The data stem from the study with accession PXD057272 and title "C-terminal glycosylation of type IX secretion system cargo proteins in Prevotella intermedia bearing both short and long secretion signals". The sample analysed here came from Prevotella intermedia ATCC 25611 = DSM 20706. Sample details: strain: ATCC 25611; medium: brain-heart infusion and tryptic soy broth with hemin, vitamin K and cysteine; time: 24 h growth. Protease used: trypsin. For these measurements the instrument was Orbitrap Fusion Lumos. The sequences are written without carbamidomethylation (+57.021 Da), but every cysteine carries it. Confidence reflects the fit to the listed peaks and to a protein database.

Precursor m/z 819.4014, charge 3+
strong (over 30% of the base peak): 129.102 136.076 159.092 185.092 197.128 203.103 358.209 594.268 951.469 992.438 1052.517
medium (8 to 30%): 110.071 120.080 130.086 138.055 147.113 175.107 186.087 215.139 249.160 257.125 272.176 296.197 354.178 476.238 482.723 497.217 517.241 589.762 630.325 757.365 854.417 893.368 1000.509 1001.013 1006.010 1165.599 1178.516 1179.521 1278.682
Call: TTDGKDM[Oxidation]QVWIITPPHFDPNK (very strong)
Mods: oxidation on M7
Mass error: -0.7 ppm
Explained intensity: 77%
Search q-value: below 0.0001
Order not fixed by the main ion series: D3-Q8, H16-D18, P19-N20
Interpreted peaks: 110.071 -> Imm-H, 120.080 -> Imm-F, 129.102 -> y1-18, 130.086 -> y1-17, 147.113 -> y1, 159.092 -> Imm-W, 175.107 -> a2, 185.092 -> b2-18, 197.128 -> int IT-18, 203.103 -> b2, 215.139 -> int IT, 358.209 -> y3, 476.238 -> y8^2, 497.217 -> int PHFD, 589.762 -> b10^2, 594.268 -> int PPHFD, 757.365 -> y6, 854.417 -> y7, 893.368 -> b8, 951.469 -> y8, 992.438 -> b9, 1052.517 -> y9, 1165.599 -> y10, 1178.516 -> b10, 1179.521 -> b10 13C, 1278.682 -> y11